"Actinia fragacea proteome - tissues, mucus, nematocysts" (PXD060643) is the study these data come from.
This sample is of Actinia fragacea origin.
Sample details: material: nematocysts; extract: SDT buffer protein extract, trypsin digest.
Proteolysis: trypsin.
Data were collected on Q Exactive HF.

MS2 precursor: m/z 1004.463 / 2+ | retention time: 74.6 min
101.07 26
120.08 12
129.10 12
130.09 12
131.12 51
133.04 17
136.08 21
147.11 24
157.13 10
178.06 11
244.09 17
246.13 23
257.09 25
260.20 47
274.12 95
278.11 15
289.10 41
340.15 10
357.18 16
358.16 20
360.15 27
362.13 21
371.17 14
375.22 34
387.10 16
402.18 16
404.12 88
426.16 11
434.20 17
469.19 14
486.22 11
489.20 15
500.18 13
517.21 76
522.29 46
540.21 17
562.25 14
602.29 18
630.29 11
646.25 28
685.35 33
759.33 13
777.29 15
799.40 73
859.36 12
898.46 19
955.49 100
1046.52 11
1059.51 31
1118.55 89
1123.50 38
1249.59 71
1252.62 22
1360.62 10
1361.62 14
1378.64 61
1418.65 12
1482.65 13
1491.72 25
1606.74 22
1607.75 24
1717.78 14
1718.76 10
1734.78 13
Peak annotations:
y(1) +K: 147.11
y(2) +I: 260.20
y(3) +D: 375.22
y(4) +F: 522.29
y(5) +Y: 685.35
y(6) +N: 799.40
y(7) +V: 898.46
y(8) +G: 955.49
y(9) +Y: 1118.55
y(10) +M: 1249.59
y(11) +E: 1378.64
y(12) +L: 1491.72
y(13) +D: 1606.74
y(14) +Q: 1734.78
b(2) +IC(+57.02): 274.12
b(3) +Q: 402.18
b(4) +D: 517.21
b(5) +L: 630.29
b(6) +E: 759.33
y(1)-H2O: 129.10
y(1)-NH3: 130.09
y(11)-H2O: 1360.62
y(14)-NH3: 1717.78
b(4)-NH3: 500.18
a(2): 246.13
a(5): 602.29
int. QD: 244.09
int. NY: 278.11
int. C(+57.02)Q: 289.10
int. DLE-H2O: 340.15
int. QDL: 357.18
int. DLE: 358.16
int. C(+57.02)QD: 404.12
int. YFD: 426.16
int. YGVN: 434.20
int. QDLE: 486.22
int. NYFD: 540.21
imm(Q): 101.07
imm(F): 120.08
imm(C(cam)): 133.04
imm(Y): 136.08
y(11)-H2O M+1: 1361.62
y(13) M+1: 1607.75
Possible identities:
1. IC(+57.02)QDLEMYGVNYFDIK - 99%
Mods: carbamidomethylation on C2
Chemical formula: C90H134N20O28S2
Intensity explained: 77%
Residues the ladder does not order: I1-C2